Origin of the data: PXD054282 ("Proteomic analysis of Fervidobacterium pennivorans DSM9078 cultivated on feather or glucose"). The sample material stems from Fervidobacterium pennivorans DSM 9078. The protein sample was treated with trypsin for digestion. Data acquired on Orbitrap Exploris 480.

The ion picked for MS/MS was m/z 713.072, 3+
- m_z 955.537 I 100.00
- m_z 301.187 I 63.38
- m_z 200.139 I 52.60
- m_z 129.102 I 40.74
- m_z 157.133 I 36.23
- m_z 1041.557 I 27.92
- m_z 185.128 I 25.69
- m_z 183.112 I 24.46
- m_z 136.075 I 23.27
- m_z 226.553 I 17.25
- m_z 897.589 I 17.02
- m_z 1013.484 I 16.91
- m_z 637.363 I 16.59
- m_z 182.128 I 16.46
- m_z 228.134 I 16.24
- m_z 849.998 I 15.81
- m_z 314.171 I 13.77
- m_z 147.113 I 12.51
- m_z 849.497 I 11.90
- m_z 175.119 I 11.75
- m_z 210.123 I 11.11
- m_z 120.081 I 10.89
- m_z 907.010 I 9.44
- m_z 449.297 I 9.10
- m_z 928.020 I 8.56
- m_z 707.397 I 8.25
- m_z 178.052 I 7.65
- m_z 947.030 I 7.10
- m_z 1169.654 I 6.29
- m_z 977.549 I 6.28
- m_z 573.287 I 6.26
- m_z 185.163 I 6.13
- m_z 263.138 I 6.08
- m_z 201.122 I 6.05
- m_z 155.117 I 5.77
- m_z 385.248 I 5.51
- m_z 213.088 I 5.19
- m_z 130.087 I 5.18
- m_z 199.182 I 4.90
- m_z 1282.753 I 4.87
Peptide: QVPDTTEVRVDPIKGTLIR - 90%
Modified residues: none
Molecular formula: C93H161N27O30
Backbone bonds with an ion: 5 of 18
From protein: Electron transfer flavoprotein, beta subunit (Ferpe_1161, H9UCL7)
Residues: 11-29
Species: Fervidobacterium pennivorans
Precursor neutral mass: 2136.194 Da
Order taken from the database: Q1-V2, T5-D11, P12-I18
Identified fragments:
175.12,y(1)
200.14,a(2)
210.12,b(2)-H2O
228.13,b(2)
449.30,y(8)^2
637.36,y(17)^3
707.40,precursor-NH3^3
849.50,y(15)^2
850.00,y(15)^2 isotope
897.59,y(8)
907.01,y(16)^2
947.03,y(17)-NH3^2
955.54,y(17)^2